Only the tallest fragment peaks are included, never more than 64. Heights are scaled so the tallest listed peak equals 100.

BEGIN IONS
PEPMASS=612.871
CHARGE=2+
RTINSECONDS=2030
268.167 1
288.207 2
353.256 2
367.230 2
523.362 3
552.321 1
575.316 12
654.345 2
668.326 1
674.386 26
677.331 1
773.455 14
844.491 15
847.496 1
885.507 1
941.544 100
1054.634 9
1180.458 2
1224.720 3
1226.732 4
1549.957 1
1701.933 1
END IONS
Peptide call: LGLPAVVTADLR - 99%
Calculated monoisotopic mass: 1223.7238 Da
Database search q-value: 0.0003
Peak labels:
288.21: y2
575.32: y5
674.39: y6
773.46: y7
844.49: y8
941.54: y9
1054.63: y10
268.17: int. GLP

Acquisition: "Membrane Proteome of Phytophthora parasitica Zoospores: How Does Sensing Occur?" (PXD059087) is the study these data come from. Source organism: Phytophthora nicotianae. Experimental condition: material: zoospore cell body membrane fraction; time: zoospore stage; medium: V8 liquid medium, then 2% water agar for 7 days, zoospores released in water; extract: membrane-enriched (Mem-PER), SDS-PAGE gel band in-gel tryptic digest. The digestion used trypsin. The instrument used was timsTOF Pro.